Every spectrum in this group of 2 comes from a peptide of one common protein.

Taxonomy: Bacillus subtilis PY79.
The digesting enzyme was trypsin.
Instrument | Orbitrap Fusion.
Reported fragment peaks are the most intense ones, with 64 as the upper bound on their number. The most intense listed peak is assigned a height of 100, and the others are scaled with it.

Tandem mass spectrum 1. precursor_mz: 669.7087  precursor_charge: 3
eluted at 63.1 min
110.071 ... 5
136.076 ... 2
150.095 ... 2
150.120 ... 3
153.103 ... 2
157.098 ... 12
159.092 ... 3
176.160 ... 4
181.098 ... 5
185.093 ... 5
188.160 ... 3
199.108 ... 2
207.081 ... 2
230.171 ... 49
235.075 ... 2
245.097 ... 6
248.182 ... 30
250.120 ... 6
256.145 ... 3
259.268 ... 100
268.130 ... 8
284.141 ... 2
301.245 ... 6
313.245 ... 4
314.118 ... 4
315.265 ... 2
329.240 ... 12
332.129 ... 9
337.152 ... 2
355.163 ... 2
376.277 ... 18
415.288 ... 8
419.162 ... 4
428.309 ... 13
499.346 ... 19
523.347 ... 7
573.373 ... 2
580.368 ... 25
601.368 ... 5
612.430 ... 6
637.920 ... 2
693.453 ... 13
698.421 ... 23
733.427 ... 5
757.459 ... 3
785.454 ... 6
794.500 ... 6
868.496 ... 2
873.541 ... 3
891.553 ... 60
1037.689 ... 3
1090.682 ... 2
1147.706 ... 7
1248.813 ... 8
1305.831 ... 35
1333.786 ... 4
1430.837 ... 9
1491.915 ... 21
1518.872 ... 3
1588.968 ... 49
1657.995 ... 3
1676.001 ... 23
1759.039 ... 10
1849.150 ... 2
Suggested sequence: SPM(ox)SPWGK(tmt)PTLGFK(tmt)
Probability: 99%
Alternative assignments: none
Marked peaks: 157.098 a2+ | 159.092 Imm-W | 181.098 internal PT-H2O | 185.093 b2+ | 199.108 internal PT | 207.081 internal M(ox)S-CO | 230.171 cleaved tag | 235.075 internal M(ox)S | 245.097 internal PM(ox) | 256.145 internal PW-CO | 268.130 b3-CH4SO+ | 284.141 internal PW | 314.118 b3-H2O+ | 332.129 b3+ | 355.163 b4-CH4SO+ | 376.277 y1+ | 415.288 internal GK(tmt) | 419.162 b4+ | 523.347 y2+ | 580.368 y3+ | 601.368 internal WGK(tmt) | 693.453 y4+ | 698.421 internal PWGK(tmt) | 794.500 y5+ | 873.541 y6-H2O+ | 891.553 y6+ | 1248.813 y7+ | 1305.831 y8+ | 1491.915 y9+ | 1588.968 y10+ | 1657.995 y11-H2O+ | 1676.001 y11+ | 1759.039 y12-CH4SO+

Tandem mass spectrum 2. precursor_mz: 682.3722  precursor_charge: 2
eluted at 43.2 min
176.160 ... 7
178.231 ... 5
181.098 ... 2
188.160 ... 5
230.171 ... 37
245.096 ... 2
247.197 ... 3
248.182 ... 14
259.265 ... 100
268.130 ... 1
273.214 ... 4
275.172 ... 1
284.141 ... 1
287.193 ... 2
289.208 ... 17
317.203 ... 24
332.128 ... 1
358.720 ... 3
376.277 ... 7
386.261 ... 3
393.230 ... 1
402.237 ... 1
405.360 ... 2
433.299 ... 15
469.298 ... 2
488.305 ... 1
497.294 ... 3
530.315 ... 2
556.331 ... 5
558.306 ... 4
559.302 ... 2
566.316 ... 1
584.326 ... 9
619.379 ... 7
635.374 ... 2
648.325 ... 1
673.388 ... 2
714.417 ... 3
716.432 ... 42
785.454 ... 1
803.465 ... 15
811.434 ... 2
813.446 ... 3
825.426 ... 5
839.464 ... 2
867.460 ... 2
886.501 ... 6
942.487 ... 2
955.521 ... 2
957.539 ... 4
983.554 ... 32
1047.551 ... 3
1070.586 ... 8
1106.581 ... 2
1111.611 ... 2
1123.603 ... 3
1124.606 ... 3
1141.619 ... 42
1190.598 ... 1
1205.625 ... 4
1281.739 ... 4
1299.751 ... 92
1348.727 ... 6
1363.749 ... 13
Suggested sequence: (tmt)-SPM(ox)SPWGK(tmt)
Probability: 98%
Alternative assignments: none
Marked peaks: 230.171 cleaved tag | 289.208 a1+ | 317.203 b1+ | 332.128 internal PM(ox)S | 358.720 y4++ | 376.277 y1+ | 386.261 a2+ | 393.230 y5-H2O++ | 402.237 y5++ | 433.299 y2+ | 497.294 b3-CH4SO+ | 584.326 b4-CH4SO+ | 619.379 y3+ | 648.325 b4+ | 716.432 y4+ | 785.454 y5-H2O+ | 803.465 y5+ | 867.460 b6-CH4SO+ | 886.501 y6-CH4SO+ | 983.554 y7-CH4SO+ | 1047.551 y7+ | 1363.749 prec+

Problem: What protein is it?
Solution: Large ribosomal subunit protein uL2 (rplB, P42919).

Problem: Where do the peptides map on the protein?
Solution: SPMSPWGK (245-252), SPMSPWGKPTLGFK (245-258).

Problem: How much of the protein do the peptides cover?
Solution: The covered part amounts to 14 of 277 residues (5%).